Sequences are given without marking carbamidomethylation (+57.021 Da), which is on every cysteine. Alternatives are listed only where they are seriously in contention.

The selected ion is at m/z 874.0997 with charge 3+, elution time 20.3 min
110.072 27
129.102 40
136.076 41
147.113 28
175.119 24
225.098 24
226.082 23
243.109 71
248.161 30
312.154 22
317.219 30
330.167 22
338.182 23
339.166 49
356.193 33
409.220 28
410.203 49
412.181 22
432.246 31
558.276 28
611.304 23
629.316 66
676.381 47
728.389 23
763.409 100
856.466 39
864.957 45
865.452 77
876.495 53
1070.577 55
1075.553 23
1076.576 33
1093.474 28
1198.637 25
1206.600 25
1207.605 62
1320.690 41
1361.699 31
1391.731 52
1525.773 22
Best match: APNEKDGGDLVYYQGHISPGIYAR, probability 0.90
Formula: C117H174N32O37 | Precursor error: +2.1 ppm | Intensity explained: 31% | Cleavages seen: 9 of 23 | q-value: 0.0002
Matched peaks:
175.12,y1
409.22,y3
676.38,y6
763.41,y7
876.50,y8
1070.58,y10
1198.64,y11
1361.70,y12
412.18,b4
338.18,internal HIS
110.07,immonium H
136.08,immonium Y

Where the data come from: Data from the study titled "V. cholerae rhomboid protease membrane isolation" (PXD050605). The sample material stems from Vibrio cholerae O1 biovar El Tor str. N16961. Recorded for this sample: strain: N16961; material: membrane fraction; fraction: gel band 10. enzyme=trypsin. Measured on Orbitrap Fusion Lumos.